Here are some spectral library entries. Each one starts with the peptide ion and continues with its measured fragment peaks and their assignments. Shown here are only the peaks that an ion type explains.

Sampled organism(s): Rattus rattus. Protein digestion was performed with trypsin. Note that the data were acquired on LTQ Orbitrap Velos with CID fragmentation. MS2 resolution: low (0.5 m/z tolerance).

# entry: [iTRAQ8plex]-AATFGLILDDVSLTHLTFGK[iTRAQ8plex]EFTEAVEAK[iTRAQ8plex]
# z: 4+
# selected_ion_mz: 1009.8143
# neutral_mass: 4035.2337
M/Z	I	Ion
376.3	32	b(1)
447.3	22	b(2)
451.4	41	y(1)
522.3	40	y(2)
633.5	22	y(3)-H2O
651.4	34	y(3)
652.4	15	y(3)+i
750.6	32	y(4)
752.5	42	b(5)
821.6	30	y(5)
822.6	15	y(5)+i
865.6	95	b(6)
866.6	29	b(6)+i
880.6	15	y(10)^2
909.4	24	y(11)^2
950.7	28	y(6) or a(7)
978.5	100	b(7)
979.7	36	b(7)+i
982.9	39	y(21)^3 or y(12)^2
1051.7	21	y(7)
1158.5	45	y(15)^2
1198.6	31	y(8)
1206.8	43	b(9)
1207.7	21	b(9)+i
1208.9	35	y(16)^2
1265.5	18	y(17)^2
1309.0	30	y(18)^2
1321.7	54	b(10)
1322.8	21	b(10)+i
1420.8	26	b(11)
1421.8	16	b(11)+i
1530.0	19	y(22)^2
1721.9	22	b(14)
1723.0	17	b(14)+i
Confidence in the match: 99%

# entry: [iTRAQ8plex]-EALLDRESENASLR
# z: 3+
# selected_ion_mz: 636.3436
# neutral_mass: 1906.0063
M/Z	I	Ion
434.4	49	b(1)
446.3	11	y(4)
505.3	48	b(2)
531.4	100	y(9)^2
560.3	39	y(5)
561.3	12	y(5)+i
590.4	19	a(3)
600.4	27	b(3)-H2O
610.1	11	b(8)^2
731.6	36	b(10)^2 or b(4)
737.7	78	y(13)^2
767.2	22	b(11)^2
776.5	34	y(7)
777.5	10	y(7)+i
810.6	25	b(12)^2
846.6	43	b(5)
847.6	11	b(5)+i
858.2	14	b(13)-H2O^2
905.6	21	y(8)
906.7	10	y(8)+i
Confidence in the match: 99%

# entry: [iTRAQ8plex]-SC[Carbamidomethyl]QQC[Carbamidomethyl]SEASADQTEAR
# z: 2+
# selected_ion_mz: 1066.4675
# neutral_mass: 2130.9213
M/Z	I	Ion
392.4	10	b(1)
586.3	26	y(5)-H2O
604.3	89	y(5)
605.4	14	y(5)+i
680.5	16	b(3)
719.4	16	y(6)
720.4	6	y(6)+i
790.5	20	y(7) or b(4)-H2O
808.5	25	b(4)
809.6	7	b(4)+i
877.5	44	y(8)
878.6	11	y(8)+i
948.5	48	y(9)
949.5	19	y(9)+i
968.6	13	b(5)
1037.6	10	b(6)-H2O
1077.6	6	y(10)
1146.7	6	y(11)-H2O
1156.7	6	a(7)
1164.6	23	y(11)
1165.5	15	y(11)+i
1184.6	37	b(7)
1185.6	16	b(7)+i
1255.6	38	b(8)
1256.6	14	b(8)+i
1307.6	7	y(12)-NH3
1324.6	58	y(12)
1325.6	18	y(12)+i
1342.7	6	b(9)
1343.6	6	b(9)+i
1395.6	7	b(10)-H2O
1413.7	10	b(10)
1414.7	9	b(10)+i
1434.6	8	y(13)-H2O
1435.7	12	y(13)-NH3
1452.7	11	y(13)
1453.8	10	y(13)+i
1510.7	10	b(11)-H2O
1511.7	12	b(11)-NH3
1528.7	100	b(11)
1529.7	51	b(11)+i
1580.7	12	y(14)
1656.9	7	b(12)
1657.8	6	b(12)+i
1740.8	24	y(15)
1741.8	9	y(15)+i
1870.0	6	b(14)-NH3
1886.9	15	b(14)
1887.9	8	b(14)+i
Confidence in the match: 99%

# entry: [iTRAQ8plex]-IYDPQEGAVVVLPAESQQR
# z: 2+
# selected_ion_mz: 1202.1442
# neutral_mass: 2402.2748
M/Z	I	Ion
390.4	3	a(1)
418.3	32	b(1)
419.4	5	b(1)+i
431.3	2	y(3)
518.3	7	y(4)
553.4	2	a(2)
581.4	8	b(2)
582.4	3	b(2)+i
696.5	77	b(3)
697.5	19	b(3)+i
798.6	2	y(7)-NH3
815.5	37	y(7)
816.5	14	y(7)+i
921.7	2	b(5)
928.6	24	y(8)
929.6	10	y(8)+i
1027.7	15	y(9)
1028.7	5	y(9)+i
1050.7	6	b(6)
1051.7	2	b(6)+i
1107.8	4	b(7)
1126.8	13	y(10)
1127.7	6	y(10)+i
1225.8	6	y(11)
1226.8	4	y(11)+i
1277.7	9	b(9)
1278.7	11	y(12)-H2O
1296.8	2	y(12)
1353.9	15	y(13)
1354.9	8	y(13)+i
1376.8	10	b(10)
1377.8	10	b(10)+i
1475.9	22	b(11)
1476.9	14	b(11)+i
1482.9	7	y(14)
1483.9	4	y(14)+i
1589.0	18	b(12)
1590.0	20	b(12)+i
1610.9	2	y(15)
1690.9	3	y(16)-NH3
1692.0	2	y(16)-NH3+i
1708.0	100	y(16)
1709.0	90	y(16)+i
1823.1	7	y(17)
1824.1	6	y(17)+i
1886.2	2	b(15)
1986.1	11	y(18)
1987.1	9	y(18)+i
Confidence in the match: 99%

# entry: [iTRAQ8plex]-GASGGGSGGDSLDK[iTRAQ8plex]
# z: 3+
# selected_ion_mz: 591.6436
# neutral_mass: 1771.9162
M/Z	I	Ion
362.4	4	b(1)
433.3	11	b(2)
451.4	29	y(1)
452.4	5	y(1)+i
498.3	3	y(7)^2
504.3	5	b(10)^2
520.4	8	b(3)
547.9	40	b(11)^2
559.4	4	b(4)-H2O
566.4	100	y(2)
567.3	14	y(2)+i
595.4	8	b(12)-H2O^2
604.3	6	b(12)^2
634.4	7	b(5)
653.0	8	b(13)-H2O^2
662.0	10	b(13)^2 or y(12)-H2O^2
679.5	17	y(3)
680.6	4	y(3)+i
691.4	8	b(6)
766.5	9	y(4)
767.6	3	y(4)+i
778.5	13	b(7)
779.4	3	b(7)+i
835.5	5	b(8)
892.5	4	b(9)
1007.5	5	b(10)
1076.5	9	b(11)-H2O
1077.6	3	b(11)-H2O+i
1094.5	4	b(11)
Confidence in the match: 99%

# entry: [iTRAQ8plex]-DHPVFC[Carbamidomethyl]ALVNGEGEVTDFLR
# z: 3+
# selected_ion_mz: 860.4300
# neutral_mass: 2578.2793
M/Z	I	Ion
377.4	7	b(4)^2
420.4	13	b(1)
435.3	9	y(3)
530.8	35	b(6)^2
550.3	10	y(4)
557.3	30	b(2)
558.3	6	b(2)+i
566.4	100	b(7)^2
623.0	89	b(8)^2
651.4	34	y(5)
652.4	8	y(5)+i
729.7	36	b(10)^2
750.5	22	y(6)
751.5	9	y(6)+i
753.5	14	b(4)
758.0	17	b(11)^2
822.7	46	b(12)^2
879.6	8	y(7)
900.5	9	b(5)
915.8	28	b(14)^2
936.6	51	y(8)
937.6	19	y(8)+i
965.3	23	b(15)^2
1015.5	9	b(16)^2
1065.6	16	y(9)
1073.3	11	b(17)^2
1122.6	40	y(10)
1123.6	24	y(10)+i
1131.6	10	b(7)
1203.3	16	b(19)^2
1218.6	6	y(11)-H2O
1219.6	11	y(11)-NH3
1220.6	8	y(11)-NH3+i
1236.6	57	y(11)
1237.6	28	y(11)+i
1244.6	12	b(8)
1245.7	7	b(8)+i
1318.7	8	y(12)-NH3
1335.6	18	y(12)
1336.7	11	y(12)+i
1343.7	14	b(9)
1344.7	8	b(9)+i
Confidence in the match: 99%